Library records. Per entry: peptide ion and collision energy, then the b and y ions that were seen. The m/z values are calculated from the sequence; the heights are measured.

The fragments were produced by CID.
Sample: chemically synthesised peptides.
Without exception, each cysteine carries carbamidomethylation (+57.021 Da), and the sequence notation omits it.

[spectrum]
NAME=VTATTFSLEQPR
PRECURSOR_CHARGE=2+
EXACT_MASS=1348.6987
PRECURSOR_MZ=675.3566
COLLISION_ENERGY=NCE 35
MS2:
201.123, 23 b(2)
272.160, 700 b(3)
272.172, 700 y(2)
365.198, 10 y(6)²⁺
373.208, 87 b(4)
400.230, 683 y(3)
438.732, 181 y(7)²⁺
474.256, 79 b(5)
489.256, 25 y(8)²⁺
529.273, 780 y(4)
539.780, 23 y(9)²⁺
575.299, 127 y(10)²⁺
621.324, 236 b(6)
625.822, 50 y(11)²⁺
642.357, 391 y(5)
708.356, 53 b(7)
729.389, 999 y(6)
821.440, 147 b(8)
876.457, 967 y(7)
950.483, 253 b(9)
977.505, 435 y(8)
1078.542, 814 b(10)
1078.553, 814 y(9)
1149.590, 219 y(10)
1175.594, 12 b(11)
1250.638, 8 y(11)

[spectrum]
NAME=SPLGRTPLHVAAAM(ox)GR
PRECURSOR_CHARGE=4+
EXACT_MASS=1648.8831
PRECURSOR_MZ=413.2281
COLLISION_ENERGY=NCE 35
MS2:
175.119, 14 y(1)
185.092, 73 b(2)
190.092, 2 y(3)²⁺
225.610, 27 y(4)²⁺
232.140, 35 y(2)
256.153, 7 b(5)²⁺
261.129, 35 y(5)²⁺
296.647, 35 y(6)²⁺
298.176, 39 b(3)
306.677, 16 b(6)²⁺
314.504, 15 y(9)³⁺
320.519, 20 b(9)³⁺
346.181, 64 y(7)²⁺
353.542, 104 b(10)³⁺
355.198, 19 b(4)
355.203, 19 b(7)²⁺
377.221, 298 b(11)³⁺
379.176, 71 y(3)
380.538, 41 y(11)³⁺
400.900, 127 b(12)³⁺
432.572, 9 y(12)³⁺
450.213, 68 y(4)
451.579, 330 y(13)³⁺
471.253, 85 y(9)²⁺
473.591, 66 b(14)³⁺
480.275, 286 b(9)²⁺
489.273, 999 y(14)³⁺
492.598, 25 b(15)³⁺
511.299, 24 b(5)
519.779, 45 y(10)²⁺
521.250, 532 y(5)
521.624, 532 y(15)³⁺
529.809, 119 b(10)²⁺
565.327, 34 b(11)²⁺
570.303, 44 y(11)²⁺
592.287, 150 y(6)
600.846, 85 b(12)²⁺
612.346, 8 b(6)
636.365, 50 b(13)²⁺
648.354, 3 y(12)²⁺
676.864, 3 y(13)²⁺
691.356, 23 y(7)
709.882, 1 b(14)²⁺
738.393, 2 b(15)²⁺
822.483, 12 b(8)
959.542, 1 b(9)

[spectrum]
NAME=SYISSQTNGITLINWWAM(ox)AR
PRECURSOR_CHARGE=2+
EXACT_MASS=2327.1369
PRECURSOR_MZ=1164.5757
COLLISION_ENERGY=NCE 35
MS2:
364.187, 4 b(3)
393.191, 35 y(3)
451.219, 25 b(4)
464.229, 61 y(4)
538.251, 4 b(5)
639.327, 19 y(10)²⁺
650.308, 270 y(5)
666.309, 54 b(6)
724.379, 75 y(12)²⁺
767.357, 89 b(7)
781.401, 33 y(13)²⁺
836.387, 249 y(6)
881.400, 54 b(8)
895.954, 9 y(15)²⁺
938.421, 30 b(9)
939.470, 43 y(16)²⁺
950.430, 999 y(7)
982.986, 284 y(17)²⁺
1039.528, 183 y(18)²⁺
1051.505, 259 b(10)
1063.514, 840 y(8)
1152.553, 135 b(11)
1176.598, 237 y(9)
1265.637, 125 b(12)
1277.646, 802 y(10)
1378.721, 223 b(13)
1390.730, 96 y(11)
1447.751, 200 y(12)
1492.764, 113 b(14)
1561.794, 230 y(13)
1662.842, 169 y(14)
1678.844, 88 b(15)
1864.923, 61 b(16)
1877.933, 26 y(16)
1935.960, 37 b(17)
1964.965, 22 y(17)

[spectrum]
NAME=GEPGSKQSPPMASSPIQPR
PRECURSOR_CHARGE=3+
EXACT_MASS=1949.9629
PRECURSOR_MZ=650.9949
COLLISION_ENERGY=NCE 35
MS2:
187.071, 11 b(2)
272.172, 89 y(2)
284.124, 14 b(3)
305.687, 111 y(5)²⁺
341.146, 25 b(4)
349.203, 39 y(6)²⁺
386.185, 21 b(8)²⁺
392.719, 39 y(7)²⁺
400.230, 61 y(3)
428.178, 43 b(5)
428.238, 43 y(8)²⁺
434.712, 61 b(9)²⁺
483.238, 41 b(10)²⁺
513.314, 54 y(4)
542.284, 86 y(10)²⁺
548.758, 215 b(11)²⁺
556.273, 26 b(6)
584.277, 531 b(12)²⁺
590.811, 617 y(11)²⁺
610.367, 999 y(5)
627.793, 195 b(13)²⁺
634.327, 102 y(12)²⁺
671.309, 651 b(14)²⁺
684.331, 25 b(7)
697.399, 296 y(6)
698.356, 87 y(13)²⁺
719.835, 23 b(15)²⁺
762.404, 69 y(14)²⁺
771.363, 210 b(8)
776.377, 82 b(16)²⁺
784.431, 360 y(7)
834.430, 76 y(16)²⁺
840.406, 239 b(17)²⁺
855.468, 212 y(8)
868.416, 49 b(9)
882.957, 369 y(17)²⁺
888.933, 31 b(18)²⁺
947.478, 8 y(18)²⁺
986.509, 43 y(9)
1083.562, 78 y(10)
1096.509, 20 b(11)
1167.546, 14 b(12)
1180.614, 2 y(11)
1254.578, 13 b(13)
1267.646, 5 y(12)
1341.610, 12 b(14)
1395.705, 4 y(13)
1551.747, 2 b(16)

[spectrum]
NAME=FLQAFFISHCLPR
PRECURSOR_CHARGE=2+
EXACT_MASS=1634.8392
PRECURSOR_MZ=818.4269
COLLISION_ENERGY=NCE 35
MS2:
261.160, 29 b(2)
272.172, 54 y(2)
385.192, 74 y(6)²⁺
385.256, 74 y(3)
389.218, 133 b(3)
441.734, 5 y(7)²⁺
460.255, 126 b(4)
515.269, 45 y(8)²⁺
545.286, 307 y(4)
546.287, 43 b(9)²⁺
607.324, 119 b(5)
624.321, 205 y(10)²⁺
626.303, 117 b(10)²⁺
682.345, 510 y(5)
688.351, 416 y(11)²⁺
731.371, 107 b(12)²⁺
744.893, 105 y(12)²⁺
754.392, 298 b(6)
769.377, 939 y(6)
867.476, 71 b(7)
882.461, 671 y(7)
954.508, 84 b(8)
1029.530, 999 y(8)
1091.567, 111 b(9)
1176.598, 636 y(9)
1247.635, 410 y(10)
1251.598, 98 b(10)
1364.682, 265 b(11)
1375.694, 92 y(11)
1488.778, 38 y(12)

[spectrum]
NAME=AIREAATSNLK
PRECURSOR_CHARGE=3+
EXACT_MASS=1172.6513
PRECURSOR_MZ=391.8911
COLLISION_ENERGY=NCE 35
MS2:
147.113, 44 y(1)
171.118, 4 b(3)²⁺
185.128, 103 b(2)
231.140, 15 y(4)²⁺
235.640, 20 b(4)²⁺
260.197, 17 y(2)
271.158, 159 b(5)²⁺
281.663, 518 y(5)²⁺
306.677, 615 b(6)²⁺
317.182, 138 y(6)²⁺
341.230, 46 b(3)
352.701, 11 y(7)²⁺
357.201, 219 b(7)²⁺
374.240, 96 y(3)
400.717, 24 b(8)²⁺
417.222, 2 y(8)²⁺
457.738, 34 b(9)²⁺
461.272, 397 y(4)
470.272, 133 b(4)
495.272, 999 y(9)²⁺
514.280, 74 b(10)²⁺
541.309, 216 b(5)
562.320, 921 y(5)
612.346, 254 b(6)
633.357, 150 y(6)
704.394, 15 y(7)
713.394, 11 b(7)
800.426, 3 b(8)
914.469, 1 b(9)